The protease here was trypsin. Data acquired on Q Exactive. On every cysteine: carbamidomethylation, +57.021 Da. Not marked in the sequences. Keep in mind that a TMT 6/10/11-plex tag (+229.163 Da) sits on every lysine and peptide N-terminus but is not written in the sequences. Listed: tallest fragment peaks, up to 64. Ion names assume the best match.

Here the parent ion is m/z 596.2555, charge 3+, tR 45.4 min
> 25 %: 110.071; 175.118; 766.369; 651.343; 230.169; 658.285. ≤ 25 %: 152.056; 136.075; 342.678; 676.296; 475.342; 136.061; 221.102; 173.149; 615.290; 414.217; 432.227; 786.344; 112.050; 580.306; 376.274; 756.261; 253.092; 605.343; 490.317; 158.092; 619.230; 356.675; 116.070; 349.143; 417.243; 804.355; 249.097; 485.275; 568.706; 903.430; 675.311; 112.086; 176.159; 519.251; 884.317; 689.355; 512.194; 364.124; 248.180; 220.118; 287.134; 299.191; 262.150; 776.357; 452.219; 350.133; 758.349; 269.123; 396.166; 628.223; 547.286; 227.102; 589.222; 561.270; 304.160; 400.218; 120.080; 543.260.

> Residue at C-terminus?
The residue is arginine (R).

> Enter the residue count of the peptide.
Number of residues: 12.

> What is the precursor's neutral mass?
Taking the proton mass 1.00728 off the m/z and then multiplying by 3 gives 1785.745 Da.

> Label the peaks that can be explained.
y1+ (175.118); y2+ (304.160); y3+ (417.243); y4+ (580.306); y5+ (651.343); y6+ (766.369); y7+ (903.430); y7++ (452.219); b2+ (512.194); b4+ (756.261); b5+ (884.317); b7++ (568.706); y1-NH3+ (158.092); y2-NH3+ (287.134); y3-NH3+ (400.218); b2-H3PO4+ (414.217); b3-H3PO4+ (543.260); b4-H3PO4+ (658.285); b5-H3PO4+ (786.344); internal HD (253.092); internal DAY (350.133); immonium H (110.071); immonium R-NH3 (112.086); immonium Y (136.075); intact tag (230.169)

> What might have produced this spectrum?
S[+79.9663]DEDQHDAYLER (99%)